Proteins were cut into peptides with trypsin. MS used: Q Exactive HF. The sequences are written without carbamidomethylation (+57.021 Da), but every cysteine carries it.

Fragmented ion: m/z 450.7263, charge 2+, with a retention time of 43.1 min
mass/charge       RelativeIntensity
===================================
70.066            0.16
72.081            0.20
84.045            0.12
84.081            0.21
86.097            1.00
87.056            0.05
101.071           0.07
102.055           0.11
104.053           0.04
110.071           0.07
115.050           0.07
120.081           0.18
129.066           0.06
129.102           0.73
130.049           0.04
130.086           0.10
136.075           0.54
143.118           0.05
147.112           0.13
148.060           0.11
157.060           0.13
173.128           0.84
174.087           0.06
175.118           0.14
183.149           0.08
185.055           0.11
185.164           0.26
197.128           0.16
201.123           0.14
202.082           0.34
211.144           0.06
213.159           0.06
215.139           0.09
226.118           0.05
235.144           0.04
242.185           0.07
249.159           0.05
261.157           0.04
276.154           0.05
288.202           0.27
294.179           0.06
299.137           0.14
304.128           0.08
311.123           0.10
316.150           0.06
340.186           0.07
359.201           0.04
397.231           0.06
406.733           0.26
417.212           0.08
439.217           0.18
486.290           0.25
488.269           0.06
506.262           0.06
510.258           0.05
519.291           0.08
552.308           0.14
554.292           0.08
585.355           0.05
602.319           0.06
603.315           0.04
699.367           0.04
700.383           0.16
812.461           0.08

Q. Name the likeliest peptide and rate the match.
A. SNFLKYE
P(correct): 0.99
Runners-up: none

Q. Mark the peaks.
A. [(84.045, "imm(E-18)"), (84.081, "imm(K-17)"), (86.097, "imm(L/I)"), (87.056, "imm(N)"), (102.055, "imm(E)"), (120.081, "imm(F)"), (130.049, "y1-18"), (136.075, "imm(Y)"), (148.060, "y1"), (174.087, "a2"), (185.055, "b2-17"), (202.082, "b2"), (311.123, "y2"), (439.217, "y3"), (699.367, "y5")]

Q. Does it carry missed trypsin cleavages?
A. The number of missed sites is 1: after K5.

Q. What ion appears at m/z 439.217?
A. Identity of m/z 439.217: y3 - the last 3 residues (KYE), charge 1+.

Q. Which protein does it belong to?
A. TAR DNA-binding protein 43 (A0A7M7LJ58), residues 470 to 476.